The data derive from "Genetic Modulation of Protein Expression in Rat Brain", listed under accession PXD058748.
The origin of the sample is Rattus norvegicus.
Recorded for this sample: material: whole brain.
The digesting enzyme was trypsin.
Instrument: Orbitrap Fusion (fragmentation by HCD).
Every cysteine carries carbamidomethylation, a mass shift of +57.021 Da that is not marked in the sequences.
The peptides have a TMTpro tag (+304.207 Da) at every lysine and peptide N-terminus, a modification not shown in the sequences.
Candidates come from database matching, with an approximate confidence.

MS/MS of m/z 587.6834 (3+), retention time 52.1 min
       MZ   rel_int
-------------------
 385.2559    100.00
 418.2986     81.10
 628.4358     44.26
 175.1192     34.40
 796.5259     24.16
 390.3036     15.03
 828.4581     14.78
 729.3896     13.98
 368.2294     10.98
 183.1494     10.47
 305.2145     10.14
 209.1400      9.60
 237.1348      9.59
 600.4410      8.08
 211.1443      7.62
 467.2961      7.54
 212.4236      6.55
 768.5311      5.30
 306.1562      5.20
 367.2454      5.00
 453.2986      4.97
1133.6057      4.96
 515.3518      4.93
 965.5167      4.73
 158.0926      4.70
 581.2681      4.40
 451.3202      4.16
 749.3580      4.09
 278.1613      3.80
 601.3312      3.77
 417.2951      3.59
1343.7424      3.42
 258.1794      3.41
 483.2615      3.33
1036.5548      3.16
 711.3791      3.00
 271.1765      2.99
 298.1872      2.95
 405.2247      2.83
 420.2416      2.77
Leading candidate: LPLPAHVQTDPLR 0.99
Formula: C74[13C]7H134N20[15N]2O21 | Mass error: +0.8 ppm | Intensity explained: 92% | Backbone bonds with an ion: 10 of 12 | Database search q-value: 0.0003 | Species: Rattus norvegicus | Observed mass: 1760.028 Da
Fragment matches: [(385.2559, "y3"), (418.2986, "b1"), (628.4358, "b3"), (175.1192, "y1"), (796.5259, "b5"), (390.3036, "a1"), (828.4581, "y7"), (729.3896, "y6"), (368.2294, "y3-NH3"), (183.1494, "internal PL-CO"), (305.2145, "whole tag"), (209.1400, "internal HV-CO"), (237.1348, "internal HV"), (600.4410, "a3"), (211.1443, "internal PL"), (467.2961, "b6^2+"), (768.5311, "a5"), (306.1562, "internal PAH"), (367.2454, "y3-H2O"), (1133.6057, "y10"), (515.3518, "b2"), (965.5167, "y8"), (158.0926, "y1-NH3"), (601.3312, "y5"), (1343.7424, "y12"), (483.2615, "y8^2+"), (1036.5548, "y9"), (711.3791, "y6-H2O"), (271.1765, "y2-NH3"), (405.2247, "internal PAHV")]